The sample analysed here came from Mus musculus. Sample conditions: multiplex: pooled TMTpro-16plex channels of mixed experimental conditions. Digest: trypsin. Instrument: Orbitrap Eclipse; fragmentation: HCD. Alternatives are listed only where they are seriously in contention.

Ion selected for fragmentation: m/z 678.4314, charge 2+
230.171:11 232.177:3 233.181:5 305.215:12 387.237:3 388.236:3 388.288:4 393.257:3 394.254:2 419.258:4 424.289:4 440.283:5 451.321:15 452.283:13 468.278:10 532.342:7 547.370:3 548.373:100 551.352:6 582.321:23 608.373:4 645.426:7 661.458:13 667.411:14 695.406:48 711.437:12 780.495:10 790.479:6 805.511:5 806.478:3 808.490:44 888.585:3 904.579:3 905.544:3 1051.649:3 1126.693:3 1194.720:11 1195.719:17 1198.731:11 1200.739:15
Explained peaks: 451.321 y(1) +K(tmtpro), 548.373 y(2) +P, 661.458 y(3) +I, 805.511 y(5) +GS, 904.579 y(6) +V, 452.283 b(1) +(tmtpro)-F, 551.352 b(2) +V, 608.373 b(3) +G, 695.406 b(4) +S, 808.490 b(5) +I, 905.544 b(6) +P, 394.254 y(5)-H2O(2+), 790.479 b(5)-H2O, 424.289 a(1), 667.411 a(4), 780.495 a(5), 305.215 whole tag
Putative peptide: (tmtpro)-FVGSIPK(tmtpro)
Confidence: firm, 99%
Elemental formula: C52[13C]14H108N10[15N]4O15 | Calculated mass: 1354.8470 Da | Backbone bonds with an ion: 6 of 6 | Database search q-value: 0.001 | Precursor neutral mass: 1354.848 Da | Cleavage: one end was not made by the enzyme